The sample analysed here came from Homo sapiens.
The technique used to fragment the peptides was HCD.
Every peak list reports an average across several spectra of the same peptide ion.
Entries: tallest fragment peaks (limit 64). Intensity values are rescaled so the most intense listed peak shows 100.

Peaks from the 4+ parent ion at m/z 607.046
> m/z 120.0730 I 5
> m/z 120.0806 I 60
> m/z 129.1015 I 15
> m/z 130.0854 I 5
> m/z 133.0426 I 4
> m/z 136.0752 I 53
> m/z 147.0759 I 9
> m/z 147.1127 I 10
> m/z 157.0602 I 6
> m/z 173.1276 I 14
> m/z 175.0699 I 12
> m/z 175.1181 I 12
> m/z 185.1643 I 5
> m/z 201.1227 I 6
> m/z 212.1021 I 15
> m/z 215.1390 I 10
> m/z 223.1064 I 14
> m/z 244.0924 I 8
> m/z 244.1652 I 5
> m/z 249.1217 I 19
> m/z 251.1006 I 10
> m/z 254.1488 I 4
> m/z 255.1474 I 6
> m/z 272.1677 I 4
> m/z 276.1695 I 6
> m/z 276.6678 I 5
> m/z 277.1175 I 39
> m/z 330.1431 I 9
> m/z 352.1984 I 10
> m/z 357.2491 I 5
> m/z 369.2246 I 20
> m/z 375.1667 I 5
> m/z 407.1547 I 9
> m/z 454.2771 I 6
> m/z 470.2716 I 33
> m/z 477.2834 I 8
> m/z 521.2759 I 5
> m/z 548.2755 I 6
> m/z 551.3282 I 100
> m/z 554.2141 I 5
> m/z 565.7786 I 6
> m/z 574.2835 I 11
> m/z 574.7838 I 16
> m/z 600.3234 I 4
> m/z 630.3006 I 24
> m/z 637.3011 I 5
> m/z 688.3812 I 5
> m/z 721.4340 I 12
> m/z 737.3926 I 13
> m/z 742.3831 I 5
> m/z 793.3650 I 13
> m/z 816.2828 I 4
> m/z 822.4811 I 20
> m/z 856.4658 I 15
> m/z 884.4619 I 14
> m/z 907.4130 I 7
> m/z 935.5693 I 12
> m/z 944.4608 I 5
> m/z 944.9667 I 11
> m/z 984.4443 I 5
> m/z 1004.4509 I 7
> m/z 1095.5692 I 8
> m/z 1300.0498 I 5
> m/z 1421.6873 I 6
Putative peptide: SSSYLPLRPSEGFPNYC[+57.0215]TPPR
Conf.: confident, 99%
Elemental formula: C108H161N29O33S; Monoisotopic mass: 2424.1532 Da; Residues the ladder does not order: S3-L5, P6-F13
Fragment ions:
* 120.0806 = imm(F)
* 133.0426 = imm(C(cam))
* 136.0752 = imm(Y)
* 147.0759 = a2
* 157.0602 = b2-18
* 175.0699 = b2
* 175.1181 = y1
* 244.0924 = b3-18
* 255.1474 = y2-17
* 272.1677 = y2
* 352.1984 = y3-17
* 369.2246 = y3
* 375.1667 = internal PNY
* 407.1547 = b4-18
* 454.2771 = internal LRPS
* 470.2716 = y4
* 551.3282 = internal PLRPS
* 630.3006 = y5
* 793.3650 = y6
* 907.4130 = y7
* 944.4608 = y16^2
* 944.9667 = y16^2 isotope
* 1004.4509 = y8
* 1421.6873 = b13